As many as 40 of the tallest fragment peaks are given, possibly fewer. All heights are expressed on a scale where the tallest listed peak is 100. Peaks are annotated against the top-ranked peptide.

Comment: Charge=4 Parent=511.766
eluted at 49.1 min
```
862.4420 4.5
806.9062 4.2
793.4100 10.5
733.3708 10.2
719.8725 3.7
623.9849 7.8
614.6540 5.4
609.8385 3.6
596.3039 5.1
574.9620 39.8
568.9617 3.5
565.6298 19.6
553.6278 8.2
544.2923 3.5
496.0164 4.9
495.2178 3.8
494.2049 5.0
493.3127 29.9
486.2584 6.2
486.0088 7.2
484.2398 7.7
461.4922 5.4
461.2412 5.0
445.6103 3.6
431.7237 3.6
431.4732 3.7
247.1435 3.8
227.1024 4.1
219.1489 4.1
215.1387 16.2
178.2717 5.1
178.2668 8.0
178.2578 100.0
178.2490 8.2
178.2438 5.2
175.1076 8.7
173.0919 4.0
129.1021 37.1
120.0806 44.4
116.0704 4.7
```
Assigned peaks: y2 = 175.1076, y15^3 = 596.3039, b4 = 484.2398, b13^2 = 793.4100, b14^3 = 574.9620, b15^3 = 623.9849, int. LKED = 486.2584, imm. F = 120.0806
Match: [+42.0106]-SKPELKEDKM[+15.9949]LEVHFVG [90%]
Matched intensity: 28%; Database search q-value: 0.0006; Protein match: Origin recognition complex subunit 2 (ORC2, Q13416); Location: 2-18; Organism: Homo sapiens; Order not fixed by the main ion series: S1-K2, P3-E4, L5-V13, V16-G17

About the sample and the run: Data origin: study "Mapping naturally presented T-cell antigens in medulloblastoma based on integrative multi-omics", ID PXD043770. Sample organism: Homo sapiens. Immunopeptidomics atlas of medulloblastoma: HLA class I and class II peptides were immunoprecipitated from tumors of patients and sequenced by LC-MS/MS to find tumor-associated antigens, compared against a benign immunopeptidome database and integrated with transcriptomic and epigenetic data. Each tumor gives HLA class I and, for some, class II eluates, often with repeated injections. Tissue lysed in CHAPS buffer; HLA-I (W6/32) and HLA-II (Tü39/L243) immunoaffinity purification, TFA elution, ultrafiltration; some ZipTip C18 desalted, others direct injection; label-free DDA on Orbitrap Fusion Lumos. Sample details: material: brain tumor tissue; clinical group: medulloblastoma; extract: HLA class II immunoprecipitation (Tü39 and L243). Prep note: protease digestion skipped. Run on Orbitrap Fusion Lumos, fragmented with HCD.